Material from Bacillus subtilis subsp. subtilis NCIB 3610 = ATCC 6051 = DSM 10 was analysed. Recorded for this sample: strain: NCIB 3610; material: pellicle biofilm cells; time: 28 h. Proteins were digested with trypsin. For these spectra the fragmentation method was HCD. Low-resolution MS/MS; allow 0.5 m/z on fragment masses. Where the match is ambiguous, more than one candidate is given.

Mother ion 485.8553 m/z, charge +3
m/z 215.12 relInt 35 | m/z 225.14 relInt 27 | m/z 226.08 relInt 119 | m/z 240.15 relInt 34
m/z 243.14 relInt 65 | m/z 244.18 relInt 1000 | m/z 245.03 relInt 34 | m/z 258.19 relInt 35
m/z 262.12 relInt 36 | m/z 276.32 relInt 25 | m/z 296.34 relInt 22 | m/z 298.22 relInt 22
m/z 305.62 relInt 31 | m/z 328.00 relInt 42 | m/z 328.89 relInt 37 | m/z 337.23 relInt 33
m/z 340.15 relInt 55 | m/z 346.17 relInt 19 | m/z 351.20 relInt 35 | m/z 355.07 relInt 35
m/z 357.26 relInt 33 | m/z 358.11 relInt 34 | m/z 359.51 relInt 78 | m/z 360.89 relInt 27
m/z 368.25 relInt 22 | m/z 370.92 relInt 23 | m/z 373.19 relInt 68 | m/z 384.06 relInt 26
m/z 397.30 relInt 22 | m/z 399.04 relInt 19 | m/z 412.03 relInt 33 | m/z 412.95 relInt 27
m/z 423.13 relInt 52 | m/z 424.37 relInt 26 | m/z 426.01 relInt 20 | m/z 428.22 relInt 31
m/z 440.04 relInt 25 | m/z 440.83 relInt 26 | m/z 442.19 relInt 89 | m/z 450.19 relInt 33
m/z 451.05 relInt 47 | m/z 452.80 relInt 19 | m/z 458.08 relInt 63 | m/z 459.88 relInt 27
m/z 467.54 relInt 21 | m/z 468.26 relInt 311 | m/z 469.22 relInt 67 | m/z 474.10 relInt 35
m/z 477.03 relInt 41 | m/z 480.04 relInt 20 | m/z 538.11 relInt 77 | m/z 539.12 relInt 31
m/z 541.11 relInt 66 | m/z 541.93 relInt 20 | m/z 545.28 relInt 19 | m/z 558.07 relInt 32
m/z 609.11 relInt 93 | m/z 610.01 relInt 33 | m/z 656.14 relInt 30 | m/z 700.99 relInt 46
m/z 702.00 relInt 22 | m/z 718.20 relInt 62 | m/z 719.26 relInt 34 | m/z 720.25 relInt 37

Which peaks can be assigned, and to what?
423.13 is y3 +M[+15.9949]EK | 538.11 is y4 +D | 609.11 is y5 +A | 539.12 is y4 M+1 | 610.01 is y5 M+1

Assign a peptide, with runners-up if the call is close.
EYHEC[+57.0215]QADM[+15.9949]EK (confidence 99%)

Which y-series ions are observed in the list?
y3, y4 and y5.

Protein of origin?
Phage shock protein A homolog (ydjF, P54617), residues 60 to 70.

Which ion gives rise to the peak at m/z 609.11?
What appears at m/z 609.11 is y5, namely the last 5 residues (ADMEK), charge 1+.